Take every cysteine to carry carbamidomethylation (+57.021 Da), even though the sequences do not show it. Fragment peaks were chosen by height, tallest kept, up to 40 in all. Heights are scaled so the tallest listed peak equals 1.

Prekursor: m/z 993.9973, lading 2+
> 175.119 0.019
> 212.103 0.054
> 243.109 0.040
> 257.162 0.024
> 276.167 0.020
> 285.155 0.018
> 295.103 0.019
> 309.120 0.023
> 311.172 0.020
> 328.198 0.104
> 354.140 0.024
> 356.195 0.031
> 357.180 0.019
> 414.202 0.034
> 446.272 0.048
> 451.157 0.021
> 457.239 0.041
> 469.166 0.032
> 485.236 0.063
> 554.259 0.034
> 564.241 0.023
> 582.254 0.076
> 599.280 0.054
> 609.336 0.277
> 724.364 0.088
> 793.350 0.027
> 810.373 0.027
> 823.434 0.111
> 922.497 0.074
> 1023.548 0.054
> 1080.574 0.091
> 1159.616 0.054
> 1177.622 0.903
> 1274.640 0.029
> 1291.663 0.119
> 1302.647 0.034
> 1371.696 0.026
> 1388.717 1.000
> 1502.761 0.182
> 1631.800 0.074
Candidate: AGGGLENPNPGTVVDYGITR
Conf.: near certain
Mass error: -0.3 ppm
Intensity explained: 94%
Taxon: Trichoplusia ni
Residues the ladder does not order: A1-G4, G17-I18
Peaks accounted for: 175.12 y1; 212.10 internal NP; 243.11 b4; 276.17 y2; 285.16 internal GGGL; 328.20 a5; 356.20 b5; 357.18 internal LEN; 414.20 internal GLEN; 446.27 y4; 457.24 a6; 485.24 b6; 582.25 b7-NH3; 599.28 b7; 609.34 y5; 724.36 y6; 793.35 b9-NH3; 810.37 b9; 823.43 y7; 922.50 y8; 1023.55 y9; 1080.57 y10; 1159.62 y11-H2O; 1177.62 y11; 1274.64 y12-NH3; 1291.66 y12; 1371.70 y13-NH3; 1388.72 y13; 1502.76 y14; 1631.80 y15

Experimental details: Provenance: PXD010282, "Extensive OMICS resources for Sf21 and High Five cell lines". Species listed for the study: Spodoptera frugiperda and Trichoplusia ni. Experimental condition: strain: High Five; material: cells; extract: tryptic peptides, high pH reversed-phase prefractionated; method: MaxQuant Andromeda peak list, HCD FTMS. Protease for the digest: trypsin. Charge deconvolution was applied to those fragments whose charge was readable.